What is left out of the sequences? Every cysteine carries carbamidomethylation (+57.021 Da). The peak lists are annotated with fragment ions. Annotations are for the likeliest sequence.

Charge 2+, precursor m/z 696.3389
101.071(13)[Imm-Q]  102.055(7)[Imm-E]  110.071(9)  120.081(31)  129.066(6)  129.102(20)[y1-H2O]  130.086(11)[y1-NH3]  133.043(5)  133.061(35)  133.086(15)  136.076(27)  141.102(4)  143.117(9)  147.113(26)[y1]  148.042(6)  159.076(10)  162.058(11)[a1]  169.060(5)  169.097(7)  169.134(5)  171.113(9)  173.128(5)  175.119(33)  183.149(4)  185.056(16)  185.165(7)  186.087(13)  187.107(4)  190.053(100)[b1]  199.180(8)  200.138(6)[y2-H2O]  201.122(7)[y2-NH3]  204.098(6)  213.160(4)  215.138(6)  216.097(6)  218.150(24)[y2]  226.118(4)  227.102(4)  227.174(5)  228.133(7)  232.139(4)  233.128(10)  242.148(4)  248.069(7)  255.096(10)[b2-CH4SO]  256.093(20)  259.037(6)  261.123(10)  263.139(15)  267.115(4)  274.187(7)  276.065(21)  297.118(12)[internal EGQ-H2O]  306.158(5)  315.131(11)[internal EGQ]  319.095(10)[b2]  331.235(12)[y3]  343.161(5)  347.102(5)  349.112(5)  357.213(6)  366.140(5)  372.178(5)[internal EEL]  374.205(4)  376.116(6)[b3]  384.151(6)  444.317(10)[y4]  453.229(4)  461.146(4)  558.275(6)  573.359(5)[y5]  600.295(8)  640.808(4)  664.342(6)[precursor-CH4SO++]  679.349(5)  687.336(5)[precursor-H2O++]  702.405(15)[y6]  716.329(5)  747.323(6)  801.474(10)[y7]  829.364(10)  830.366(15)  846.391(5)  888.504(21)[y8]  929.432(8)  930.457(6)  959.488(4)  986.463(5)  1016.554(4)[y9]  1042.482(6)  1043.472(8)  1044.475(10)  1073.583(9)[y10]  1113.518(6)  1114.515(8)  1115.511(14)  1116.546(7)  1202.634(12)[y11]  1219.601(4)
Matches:
1. [Acetyl]-M[Oxidation]EGQSVEELLAK	0.99
Theoretical neutral mass: 1390.6650 Da; Bond coverage: 11 of 11; Measured neutral mass: 1390.663 Da; Order taken from the database: none

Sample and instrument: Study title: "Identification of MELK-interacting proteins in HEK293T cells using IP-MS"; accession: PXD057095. organism=Homo sapiens. Conditions of this sample: strain: HEK293T; material: cell lysate; extract: anti-FLAG immunoprecipitate, 3×FLAG peptide eluate; time: 48 h after transfection. Digestion enzyme: trypsin. Run on Q Exactive HF, fragmented with HCD.